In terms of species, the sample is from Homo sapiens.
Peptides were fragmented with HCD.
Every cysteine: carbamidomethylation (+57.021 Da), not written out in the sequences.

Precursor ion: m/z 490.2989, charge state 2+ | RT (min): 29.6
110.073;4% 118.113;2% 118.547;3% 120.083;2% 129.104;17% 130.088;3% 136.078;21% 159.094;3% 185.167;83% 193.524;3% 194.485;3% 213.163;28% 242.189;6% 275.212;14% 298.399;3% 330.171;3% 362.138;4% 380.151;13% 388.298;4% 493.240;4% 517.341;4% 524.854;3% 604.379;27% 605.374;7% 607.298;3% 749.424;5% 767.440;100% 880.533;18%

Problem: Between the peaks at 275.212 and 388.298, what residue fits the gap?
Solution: The interval measures 113.086 and matches leucine or isoleucine (L/I), residue mass 113.084.

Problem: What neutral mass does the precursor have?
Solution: 978.583 Da, obtained as 2 × (m/z − 1.00728).

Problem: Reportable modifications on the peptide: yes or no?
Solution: No, nothing to report.

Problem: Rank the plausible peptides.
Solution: VLYSELKK
Conf.: 99%

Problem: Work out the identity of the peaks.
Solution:
| m/z | ion |
|---|---|
| 275.212 | y_2 |
| 388.298 | y_3 |
| 517.341 | y_4 |
| 604.379 | y_5 |
| 767.440 | y_6 |
| 880.533 | y_7 |
| 213.163 | b_2 |
| 129.104 | y_1-H2O |
| 130.088 | y_1-NH3 |
| 749.424 | y_6-H2O |
| 185.167 | a_2 |
| 242.189 | internal LK |
| 330.171 | internal SEL |
| 362.138 | internal YSE-H2O |
| 380.151 | internal YSE |
| 493.240 | internal LYSE |
| 136.078 | Y immonium |

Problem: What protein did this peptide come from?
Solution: Fc receptor-like protein 3 (FCRL3, Q96P31), residues 690 to 697.

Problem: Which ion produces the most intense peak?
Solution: m/z 767.440 represents y_6, namely the last 6 residues (YSELKK), charge 1+.

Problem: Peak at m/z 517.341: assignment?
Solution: The signal at m/z 517.341 is annotated y_4: the last 4 residues (ELKK), charge 1+.

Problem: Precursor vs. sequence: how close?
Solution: The theoretical m/z is 490.2948, which gives an error of +8.4 ppm.